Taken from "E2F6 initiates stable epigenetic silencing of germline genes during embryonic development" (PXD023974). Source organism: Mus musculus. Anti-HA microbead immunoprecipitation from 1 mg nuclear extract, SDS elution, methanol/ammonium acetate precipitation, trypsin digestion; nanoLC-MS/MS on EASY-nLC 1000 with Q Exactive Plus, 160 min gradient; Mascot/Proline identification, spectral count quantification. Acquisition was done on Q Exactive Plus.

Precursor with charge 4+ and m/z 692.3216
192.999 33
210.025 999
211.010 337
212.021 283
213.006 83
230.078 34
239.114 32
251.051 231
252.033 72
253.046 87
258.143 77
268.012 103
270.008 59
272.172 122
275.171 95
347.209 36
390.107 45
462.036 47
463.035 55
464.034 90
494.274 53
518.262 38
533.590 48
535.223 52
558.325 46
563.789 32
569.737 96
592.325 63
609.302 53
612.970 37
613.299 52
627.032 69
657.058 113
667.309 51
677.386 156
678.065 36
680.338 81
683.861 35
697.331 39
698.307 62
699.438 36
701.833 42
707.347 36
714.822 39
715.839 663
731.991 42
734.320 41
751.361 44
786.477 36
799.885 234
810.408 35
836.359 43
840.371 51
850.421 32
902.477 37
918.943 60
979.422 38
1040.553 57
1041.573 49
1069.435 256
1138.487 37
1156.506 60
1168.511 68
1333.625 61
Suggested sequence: KFAFDAC[Carbamidomethyl]NDVPAPPKESSASEGADQK - near certain, 99%
Chemical formula: C118H180N32O43S; Calculated mass: 2765.2603 Da; Precursor mass error: -1.1 ppm; Cleavages seen: 14 of 25; Residues whose order the peaks leave open: K1-A3, N8-D9, P14-E16, S17-A19, S20-E21, G22-D24, Q25-K26
Fragment ions: 275.171 is y2, 518.262 is y5, 734.320 is y7, 979.422 is y10, 1333.625 is y13, 667.309 is y13(2+), 715.839 is y14(2+), 751.361 is y15(2+), 799.885 is y16(2+), 533.590 is y16(3+), 347.209 is b3, 494.274 is b4, 609.302 is b5, 680.338 is b6, 840.371 is b7, 1069.435 is b9, 535.223 is b9(2+), 1168.511 is b10, 258.143 is y2-NH3, 390.107 is C[Carbamidomethyl]ND internal